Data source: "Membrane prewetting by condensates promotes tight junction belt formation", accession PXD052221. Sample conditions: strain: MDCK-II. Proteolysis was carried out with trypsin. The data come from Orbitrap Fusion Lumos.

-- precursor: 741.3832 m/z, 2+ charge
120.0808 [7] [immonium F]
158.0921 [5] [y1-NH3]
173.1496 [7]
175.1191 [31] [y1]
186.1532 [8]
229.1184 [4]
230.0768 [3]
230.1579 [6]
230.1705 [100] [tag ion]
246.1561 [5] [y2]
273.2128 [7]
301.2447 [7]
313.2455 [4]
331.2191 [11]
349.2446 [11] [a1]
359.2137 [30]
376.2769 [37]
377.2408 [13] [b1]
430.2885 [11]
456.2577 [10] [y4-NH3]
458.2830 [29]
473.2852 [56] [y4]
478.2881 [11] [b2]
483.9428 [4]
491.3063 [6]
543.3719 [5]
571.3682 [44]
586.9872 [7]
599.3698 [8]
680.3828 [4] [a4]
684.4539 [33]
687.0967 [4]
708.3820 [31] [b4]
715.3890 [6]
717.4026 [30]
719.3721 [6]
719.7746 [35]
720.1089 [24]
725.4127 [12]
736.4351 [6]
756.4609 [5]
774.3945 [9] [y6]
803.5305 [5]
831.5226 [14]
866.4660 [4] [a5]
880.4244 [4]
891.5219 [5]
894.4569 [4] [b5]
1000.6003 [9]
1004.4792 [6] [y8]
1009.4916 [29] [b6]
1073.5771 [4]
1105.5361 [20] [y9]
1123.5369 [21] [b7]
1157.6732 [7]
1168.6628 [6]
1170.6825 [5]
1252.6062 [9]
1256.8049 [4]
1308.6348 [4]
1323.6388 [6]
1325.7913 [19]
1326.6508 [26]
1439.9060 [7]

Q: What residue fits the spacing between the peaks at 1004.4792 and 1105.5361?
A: gap=101.0569; residue=threonine (T); residue mass=101.0477

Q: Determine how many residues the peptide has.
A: It contains 10 residues.

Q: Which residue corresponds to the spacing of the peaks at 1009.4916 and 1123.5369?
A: The gap amounts to 114.0453; the matching residue is asparagine (N) at residue mass 114.0429.

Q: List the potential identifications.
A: (tmt)-FTTEWDNLAR
Estimated probability: 99%

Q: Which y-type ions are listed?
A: y1, y2, y4, y6, y8 and y9.

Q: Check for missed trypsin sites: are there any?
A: None.

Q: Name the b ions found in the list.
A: b1, b2, b4, b5, b6 and b7.

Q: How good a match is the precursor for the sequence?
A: Error +0.3 ppm vs. calculated m/z 741.3829.